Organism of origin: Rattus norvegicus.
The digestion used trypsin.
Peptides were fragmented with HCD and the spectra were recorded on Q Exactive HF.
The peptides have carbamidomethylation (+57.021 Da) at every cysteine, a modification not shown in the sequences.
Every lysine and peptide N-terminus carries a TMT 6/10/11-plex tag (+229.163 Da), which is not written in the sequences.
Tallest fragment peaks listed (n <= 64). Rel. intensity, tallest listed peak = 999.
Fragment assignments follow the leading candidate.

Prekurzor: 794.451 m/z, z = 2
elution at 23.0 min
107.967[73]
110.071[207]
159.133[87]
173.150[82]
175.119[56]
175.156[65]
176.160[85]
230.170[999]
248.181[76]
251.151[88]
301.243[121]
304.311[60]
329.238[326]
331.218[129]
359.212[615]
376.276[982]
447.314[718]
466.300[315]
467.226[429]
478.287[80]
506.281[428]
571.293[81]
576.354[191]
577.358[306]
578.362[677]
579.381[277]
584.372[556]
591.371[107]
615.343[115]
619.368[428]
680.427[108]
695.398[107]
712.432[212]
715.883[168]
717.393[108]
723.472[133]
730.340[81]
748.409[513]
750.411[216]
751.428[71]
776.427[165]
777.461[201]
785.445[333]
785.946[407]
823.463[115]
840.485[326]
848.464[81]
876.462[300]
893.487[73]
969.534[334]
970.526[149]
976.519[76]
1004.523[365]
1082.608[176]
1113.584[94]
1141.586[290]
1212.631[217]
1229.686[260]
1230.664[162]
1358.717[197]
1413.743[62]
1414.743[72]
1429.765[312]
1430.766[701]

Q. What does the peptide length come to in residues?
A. Number of residues: 9.

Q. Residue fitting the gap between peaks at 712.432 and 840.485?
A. It works out to 128.053, which fits glutamine (Q) (residue mass 128.059).

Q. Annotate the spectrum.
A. 376.276 [y1 +K], 447.314 [y2 +A], 584.372 [y3 +H], 712.432 [y4 +Q], 840.485 [y5 +Q], 969.534 [y6 +E], 1082.608 [y7 +I], 1229.686 [y8 +F], 615.343 [y8^2], 359.212 [b1 +E], 506.281 [b2 +F], 619.368 [b3 +I], 748.409 [b4 +E], 876.462 [b5 +Q], 1004.523 [b6 +Q], 1141.586 [b7 +H], 571.293 [b7^2], 1212.631 [b8 +A], 695.398 [y4-NH3], 823.463 [y5-NH3], 331.218 [a1], 478.287 [a2], 591.371 [a3], 1113.584 [a7], 785.445 [parent-H2O^2], 785.946 [parent-NH3^2], 110.071 [imm(H)], 230.170 [tag ion]

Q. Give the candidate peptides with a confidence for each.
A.
* EFIEQQHAK, probability 99%

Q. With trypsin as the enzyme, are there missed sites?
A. No, none.